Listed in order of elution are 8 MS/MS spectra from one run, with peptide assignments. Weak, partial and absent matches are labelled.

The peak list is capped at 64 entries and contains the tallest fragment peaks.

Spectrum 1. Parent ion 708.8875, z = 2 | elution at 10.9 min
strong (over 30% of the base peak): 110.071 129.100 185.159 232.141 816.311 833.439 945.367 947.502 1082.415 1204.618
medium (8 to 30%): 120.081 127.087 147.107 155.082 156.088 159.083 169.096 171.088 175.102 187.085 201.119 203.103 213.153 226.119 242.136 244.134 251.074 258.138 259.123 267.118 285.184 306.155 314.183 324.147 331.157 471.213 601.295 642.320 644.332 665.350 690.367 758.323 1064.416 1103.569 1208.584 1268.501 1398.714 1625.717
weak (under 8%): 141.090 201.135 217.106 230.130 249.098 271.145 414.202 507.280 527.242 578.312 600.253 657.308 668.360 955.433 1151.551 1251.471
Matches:
  IVTGVNPASATSTAK (confidence 90%)
Calculated mass: 1415.7620 Da; Backbone bonds with an ion: 6 of 14; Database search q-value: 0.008; Measured neutral mass: 1415.760 Da
Fragment ions: 507.280 -> y5, 578.312 -> y6 +A, 665.350 -> y7 +S, 833.439 -> y9 +PA, 1103.569 -> y12 +GVN, 1204.618 -> y13 +T

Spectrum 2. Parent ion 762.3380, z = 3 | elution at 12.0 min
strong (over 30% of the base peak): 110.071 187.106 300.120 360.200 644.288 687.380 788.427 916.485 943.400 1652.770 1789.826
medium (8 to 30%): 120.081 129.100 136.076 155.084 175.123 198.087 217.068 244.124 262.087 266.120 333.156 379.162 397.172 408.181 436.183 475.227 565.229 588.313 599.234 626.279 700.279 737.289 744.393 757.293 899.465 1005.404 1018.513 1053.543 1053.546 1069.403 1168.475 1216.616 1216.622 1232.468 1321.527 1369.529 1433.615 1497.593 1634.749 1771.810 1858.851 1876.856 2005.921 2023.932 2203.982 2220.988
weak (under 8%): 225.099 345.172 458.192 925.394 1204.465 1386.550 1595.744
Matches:
  M[+15.9949]NFSHGSYEYHQTVLDNAR (confidence 99%)
Calculated mass: 2283.9967 Da; Backbone bonds with an ion: 13 of 18; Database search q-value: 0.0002; Measured neutral mass: 2283.992 Da
Fragment ions: 360.200 -> y3 +NAR, 475.227 -> y4 +D, 588.313 -> y5 +L, 687.380 -> y6 +V, 788.427 -> y7 +T, 916.485 -> y8 +Q, 1053.543 -> y9 +H, 1216.616 -> y10 +Y, 1595.744 -> y13 +SYE, 1652.770 -> y14 +G, 1789.826 -> y15 +H, 1876.856 -> y16 +S, 2023.932 -> y17 +F, 262.087 -> b2 +M[+15.9949]N, 1069.403 -> b9, 1232.468 -> b10 +Y, 1369.529 -> b11 +H, 1497.593 -> b12 +Q, 899.465 -> y8-NH3, 1634.749 -> y14-H2O, 1771.810 -> y15-H2O, 1858.851 -> y16-H2O, 2005.921 -> y17-H2O, 198.087 -> b2-CH4SO, 1005.404 -> b9-CH4SO, 1168.475 -> b10-CH4SO, 225.099 -> int(SH), 110.071 -> H immonium, 120.081 -> F immonium, 136.076 -> Y immonium

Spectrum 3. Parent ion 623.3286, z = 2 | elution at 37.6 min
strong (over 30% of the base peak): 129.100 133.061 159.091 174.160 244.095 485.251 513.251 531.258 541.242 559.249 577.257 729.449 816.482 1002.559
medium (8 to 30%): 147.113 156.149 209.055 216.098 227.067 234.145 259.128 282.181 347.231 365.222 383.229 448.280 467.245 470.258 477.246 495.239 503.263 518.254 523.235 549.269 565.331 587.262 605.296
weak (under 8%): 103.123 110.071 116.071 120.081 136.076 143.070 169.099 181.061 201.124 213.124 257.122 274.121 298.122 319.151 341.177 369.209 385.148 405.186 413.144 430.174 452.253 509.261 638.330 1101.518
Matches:
  DQWSPALTLSK (confidence 50%)
  DQWSPALTISK (confidence 50%)
Measured neutral mass: 1244.643 Da
Fragment ions (top candidate): 147.113 -> y1 +K, 234.145 -> y2 +S, 347.231 -> y3 +L, 448.280 -> y4 +T, 729.449 -> y7 +PAL, 365.222 -> y7++, 816.482 -> y8 +S, 1002.559 -> y9 +W, 244.095 -> b2 +DQ, 430.174 -> b3 +W, 227.067 -> b2-NH3, 413.144 -> b3-NH3, 216.098 -> a2, 282.181 -> int(PAL), 383.229 -> int(PALT), 159.091 -> W immonium

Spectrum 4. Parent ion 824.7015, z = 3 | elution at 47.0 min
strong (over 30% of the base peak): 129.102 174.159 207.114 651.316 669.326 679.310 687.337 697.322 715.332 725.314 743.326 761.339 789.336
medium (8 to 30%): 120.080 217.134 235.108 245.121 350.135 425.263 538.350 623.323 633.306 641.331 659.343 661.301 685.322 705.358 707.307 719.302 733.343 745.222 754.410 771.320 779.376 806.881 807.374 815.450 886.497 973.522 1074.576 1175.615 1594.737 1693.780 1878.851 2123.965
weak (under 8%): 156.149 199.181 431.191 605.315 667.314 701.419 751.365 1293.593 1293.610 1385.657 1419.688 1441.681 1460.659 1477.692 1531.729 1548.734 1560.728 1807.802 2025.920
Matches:
  SFDPFADTGDDETTSANYIHIR (confidence 99%)
Calculated mass: 2471.0877 Da; Backbone bonds with an ion: 14 of 21; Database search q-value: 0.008; Measured neutral mass: 2471.083 Da
Fragment ions: 425.263 -> y3 +HIR, 538.350 -> y4 +I, 701.419 -> y5 +Y, 815.450 -> y6 +N, 886.497 -> y7 +A, 973.522 -> y8 +S, 1074.576 -> y9 +T, 1175.615 -> y10 +T, 1419.688 -> y12 +DE, 1807.802 -> y16, 1878.851 -> y17 +A, 2025.920 -> y18 +F, 235.108 -> b2 +SF, 350.135 -> b3 +D, 207.114 -> a2, 120.080 -> F immonium

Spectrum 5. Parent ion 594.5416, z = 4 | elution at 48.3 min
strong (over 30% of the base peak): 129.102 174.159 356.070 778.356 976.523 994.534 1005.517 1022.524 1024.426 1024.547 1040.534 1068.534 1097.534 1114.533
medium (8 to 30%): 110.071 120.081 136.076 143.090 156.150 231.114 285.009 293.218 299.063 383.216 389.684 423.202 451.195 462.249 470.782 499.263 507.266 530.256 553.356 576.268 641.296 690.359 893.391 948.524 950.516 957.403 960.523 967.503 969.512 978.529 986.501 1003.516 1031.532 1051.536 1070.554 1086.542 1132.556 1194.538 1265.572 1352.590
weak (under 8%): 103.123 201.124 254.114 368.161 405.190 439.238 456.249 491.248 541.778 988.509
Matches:
  QFGYVILTTSAGIMDHEEAHR (confidence 90%)
Calculated mass: 2374.1376 Da; Backbone bonds with an ion: 8 of 20; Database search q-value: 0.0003; Measured neutral mass: 2374.137 Da
Fragment ions: 383.216 -> y3 +AHR, 641.296 -> y5 +EE, 778.356 -> y6 +H, 389.684 -> y6++, 893.391 -> y7 +D, 1024.426 -> y8 +M, 1194.538 -> y10 +GI, 1265.572 -> y11 +A, 1352.590 -> y12 +S, 690.359 -> b6-H2O, 110.071 -> H immonium, 120.081 -> F immonium, 136.076 -> Y immonium

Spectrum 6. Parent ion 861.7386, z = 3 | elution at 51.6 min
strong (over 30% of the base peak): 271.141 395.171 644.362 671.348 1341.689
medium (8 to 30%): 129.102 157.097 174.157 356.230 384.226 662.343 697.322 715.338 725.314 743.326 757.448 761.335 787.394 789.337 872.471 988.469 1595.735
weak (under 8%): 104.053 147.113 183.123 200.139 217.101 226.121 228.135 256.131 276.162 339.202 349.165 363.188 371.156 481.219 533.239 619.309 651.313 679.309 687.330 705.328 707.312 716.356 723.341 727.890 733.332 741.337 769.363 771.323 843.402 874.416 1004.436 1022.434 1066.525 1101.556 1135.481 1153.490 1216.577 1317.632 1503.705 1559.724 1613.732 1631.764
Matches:
  MSSNISETTAMITDINSAPSEIDR (confidence 90%)
Calculated mass: 2582.1840 Da; Backbone bonds with an ion: 11 of 23; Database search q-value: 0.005; Measured neutral mass: 2582.194 Da
Fragment ions: 619.309 -> y5, 716.356 -> y6 +P, 787.394 -> y7 +A, 874.416 -> y8 +S, 988.469 -> y9 +N, 1101.556 -> y10 +I, 1216.577 -> y11 +D, 1317.632 -> y12 +T, 533.239 -> b5, 1022.434 -> b10, 1153.490 -> b11 +M, 1595.735 -> b15, 1004.436 -> b10-H2O, 1135.481 -> b11-H2O, 104.053 -> M immonium

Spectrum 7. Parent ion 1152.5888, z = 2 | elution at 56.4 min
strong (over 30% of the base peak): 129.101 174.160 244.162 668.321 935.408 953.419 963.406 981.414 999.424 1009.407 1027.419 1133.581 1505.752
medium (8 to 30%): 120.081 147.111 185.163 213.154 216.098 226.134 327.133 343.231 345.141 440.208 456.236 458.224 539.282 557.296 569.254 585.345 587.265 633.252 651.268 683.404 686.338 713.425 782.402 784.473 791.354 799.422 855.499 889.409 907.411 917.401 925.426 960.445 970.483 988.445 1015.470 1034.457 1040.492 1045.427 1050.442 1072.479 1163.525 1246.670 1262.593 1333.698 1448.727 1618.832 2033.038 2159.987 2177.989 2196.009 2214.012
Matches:
  VLENTEIGDSIYDAAGAELVPK (confidence 99%)
Calculated mass: 2303.1533 Da; Backbone bonds with an ion: 12 of 21; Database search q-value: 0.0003; Measured neutral mass: 2303.163 Da
Fragment ions: 147.111 -> y1 +K, 244.162 -> y2 +P, 343.231 -> y3 +V, 713.425 -> y7, 855.499 -> y9 +AA, 1133.581 -> y11 +YD, 1246.670 -> y12 +I, 1333.698 -> y13 +S, 1448.727 -> y14 +D, 1505.752 -> y15 +G, 1618.832 -> y16 +I, 557.296 -> b5, 686.338 -> b6 +E, 799.422 -> b7 +I, 129.101 -> y1-H2O, 539.282 -> b5-H2O, 668.321 -> b6-H2O, 782.402 -> b7-NH3, 1040.492 -> b10-H2O, 185.163 -> a2, 327.133 -> int(ENT-H2O), 345.141 -> int(ENT), 458.224 -> int(LENT)

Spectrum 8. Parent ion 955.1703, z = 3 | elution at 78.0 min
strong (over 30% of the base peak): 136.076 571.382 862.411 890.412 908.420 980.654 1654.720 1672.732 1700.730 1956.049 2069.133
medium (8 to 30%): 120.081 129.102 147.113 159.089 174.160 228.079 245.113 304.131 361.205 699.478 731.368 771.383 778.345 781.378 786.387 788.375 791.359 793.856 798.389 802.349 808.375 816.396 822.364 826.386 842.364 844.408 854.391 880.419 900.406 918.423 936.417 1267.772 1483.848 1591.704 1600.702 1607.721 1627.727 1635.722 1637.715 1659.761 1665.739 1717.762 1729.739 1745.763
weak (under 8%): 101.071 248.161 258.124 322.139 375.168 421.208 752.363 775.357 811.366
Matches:
  GTYVM[+15.9949]NLLSDAAQSETWPALKPLLTK (confidence 90%)
Calculated mass: 2862.4837 Da; Backbone bonds with an ion: 11 of 25; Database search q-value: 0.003; Measured neutral mass: 2862.489 Da
Fragment ions: 147.113 -> y1 +K, 248.161 -> y2 +T, 571.382 -> y5 +PLL, 699.478 -> y6 +K, 980.654 -> y9 +PAL, 1267.772 -> y11 +TW, 1483.848 -> y13 +SE, 1956.049 -> y18, 2069.133 -> y19 +L, 322.139 -> b3 +GTY, 421.208 -> b4 +V, 129.102 -> y1-H2O, 304.131 -> b3-H2O, 778.345 -> b7-NH3, 375.168 -> int(M[+15.9949]NL), 101.071 -> Q immonium, 136.076 -> Y immonium

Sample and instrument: For digestion, trypsin was used.